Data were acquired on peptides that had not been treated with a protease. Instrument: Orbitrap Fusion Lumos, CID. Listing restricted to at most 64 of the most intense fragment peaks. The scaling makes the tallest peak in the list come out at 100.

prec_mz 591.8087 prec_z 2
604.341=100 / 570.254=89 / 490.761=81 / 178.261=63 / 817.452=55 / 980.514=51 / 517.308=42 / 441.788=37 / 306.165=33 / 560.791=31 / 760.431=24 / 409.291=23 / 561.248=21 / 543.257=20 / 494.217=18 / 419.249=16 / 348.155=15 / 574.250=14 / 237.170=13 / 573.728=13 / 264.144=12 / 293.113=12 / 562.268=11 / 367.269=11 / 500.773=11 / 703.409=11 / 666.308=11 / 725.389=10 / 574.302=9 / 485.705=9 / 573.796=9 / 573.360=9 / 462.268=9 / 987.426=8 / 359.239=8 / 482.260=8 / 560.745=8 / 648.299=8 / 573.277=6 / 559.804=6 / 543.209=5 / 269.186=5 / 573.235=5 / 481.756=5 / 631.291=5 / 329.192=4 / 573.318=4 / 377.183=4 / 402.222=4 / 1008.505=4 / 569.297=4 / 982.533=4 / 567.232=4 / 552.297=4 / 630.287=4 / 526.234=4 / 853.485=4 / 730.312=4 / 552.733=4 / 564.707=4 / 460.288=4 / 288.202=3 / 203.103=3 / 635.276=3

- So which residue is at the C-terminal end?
  Arginine, symbol R.

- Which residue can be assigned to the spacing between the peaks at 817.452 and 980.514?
  gap=163.062; residue=tyrosine (Y); residue mass=163.063

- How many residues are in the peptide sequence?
  Its length is 12 residues.

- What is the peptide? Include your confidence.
  TTYGGVSGTAIR - firm

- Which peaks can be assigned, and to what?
  y_2: 288.202
y_3: 359.239
y_4: 460.288
y_5: 517.308
y_6: 604.341
y_7: 703.409
y_8: 760.431
y_9: 817.452
y_10: 980.514
y_10²⁺: 490.761
b_2: 203.103
b_7: 666.308
b_11: 1008.505
y_10-H2O²⁺: 481.756
b_3-H2O: 348.155
b_7-H2O: 648.299
int(YGGV): 377.183

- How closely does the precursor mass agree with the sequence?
  Error -1.0 ppm vs. calculated m/z 591.8093.

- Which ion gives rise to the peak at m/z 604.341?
  That's y_6 at m/z 604.341, in other words the last 6 residues (SGTAIR), charge 1+.

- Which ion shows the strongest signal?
  The peak at m/z 604.341 belongs to y_6, i.e. the last 6 residues (SGTAIR), charge 1+.

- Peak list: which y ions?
  y2, y3, y4, y5, y6, y7, y8, y9 and y10.